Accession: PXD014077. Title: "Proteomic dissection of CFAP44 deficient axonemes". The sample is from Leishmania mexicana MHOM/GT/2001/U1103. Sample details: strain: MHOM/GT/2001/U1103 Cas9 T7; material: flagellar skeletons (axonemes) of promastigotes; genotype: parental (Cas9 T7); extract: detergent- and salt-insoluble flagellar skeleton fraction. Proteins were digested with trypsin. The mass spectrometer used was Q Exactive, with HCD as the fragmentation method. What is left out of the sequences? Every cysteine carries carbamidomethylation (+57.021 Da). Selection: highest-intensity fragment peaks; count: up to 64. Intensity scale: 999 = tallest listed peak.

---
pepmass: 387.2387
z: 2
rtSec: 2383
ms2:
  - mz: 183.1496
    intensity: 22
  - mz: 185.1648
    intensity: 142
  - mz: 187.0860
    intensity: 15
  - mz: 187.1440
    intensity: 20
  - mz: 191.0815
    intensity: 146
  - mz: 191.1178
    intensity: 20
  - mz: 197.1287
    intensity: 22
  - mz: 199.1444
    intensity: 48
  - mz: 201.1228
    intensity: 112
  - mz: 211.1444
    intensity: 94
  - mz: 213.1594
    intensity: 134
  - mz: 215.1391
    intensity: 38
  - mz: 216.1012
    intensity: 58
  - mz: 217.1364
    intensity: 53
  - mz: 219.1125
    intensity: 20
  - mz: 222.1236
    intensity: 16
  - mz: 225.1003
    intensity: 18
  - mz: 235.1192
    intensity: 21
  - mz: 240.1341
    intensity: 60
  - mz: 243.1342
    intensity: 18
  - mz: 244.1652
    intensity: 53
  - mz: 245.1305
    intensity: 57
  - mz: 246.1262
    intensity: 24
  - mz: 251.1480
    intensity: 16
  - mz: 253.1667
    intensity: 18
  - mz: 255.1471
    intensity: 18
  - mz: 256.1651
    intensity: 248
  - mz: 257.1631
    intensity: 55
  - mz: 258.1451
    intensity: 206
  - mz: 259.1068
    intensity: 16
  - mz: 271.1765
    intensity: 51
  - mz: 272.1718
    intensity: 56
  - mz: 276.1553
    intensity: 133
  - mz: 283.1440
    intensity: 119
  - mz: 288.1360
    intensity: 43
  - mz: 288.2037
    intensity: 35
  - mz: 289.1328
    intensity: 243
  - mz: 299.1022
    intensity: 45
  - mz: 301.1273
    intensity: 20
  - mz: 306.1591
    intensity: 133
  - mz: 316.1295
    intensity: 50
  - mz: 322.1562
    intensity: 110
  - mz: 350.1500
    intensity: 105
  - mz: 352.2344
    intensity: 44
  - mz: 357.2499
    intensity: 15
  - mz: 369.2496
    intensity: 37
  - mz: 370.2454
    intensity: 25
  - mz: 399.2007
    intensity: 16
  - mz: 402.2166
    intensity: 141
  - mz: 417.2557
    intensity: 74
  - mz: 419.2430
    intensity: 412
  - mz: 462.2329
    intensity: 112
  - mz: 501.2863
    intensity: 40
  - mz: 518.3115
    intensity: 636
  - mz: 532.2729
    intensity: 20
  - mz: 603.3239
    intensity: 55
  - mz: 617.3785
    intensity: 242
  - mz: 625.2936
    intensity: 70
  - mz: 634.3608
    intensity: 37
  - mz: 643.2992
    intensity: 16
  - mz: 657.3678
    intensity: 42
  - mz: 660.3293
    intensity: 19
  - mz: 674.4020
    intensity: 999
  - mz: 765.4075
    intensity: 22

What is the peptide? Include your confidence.
1. VGVVLMR: 99%

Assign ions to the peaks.
185.1648 is VL-28 internal | 199.1444 is VV internal | 213.1594 is VL internal | 217.1364 is LM-28 internal | 245.1305 is LM internal | 251.1480 is y4-17(2+) | 256.1651 is b3 | 289.1328 is y2-17 | 306.1591 is y2 | 369.2496 is GVVL internal | 402.2166 is y3-17 | 419.2430 is y3 | 501.2863 is y4-17 | 518.3115 is y4 | 617.3785 is y5 | 657.3678 is y6-17 | 674.4020 is y6

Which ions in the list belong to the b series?
b3.

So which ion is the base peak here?
That's y6 at m/z 674.4020, in other words the last 6 residues (GVVLMR), charge 1+.

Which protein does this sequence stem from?
Calpain (LMXM_21_0120, E9AUX8), residues 1384 to 1390.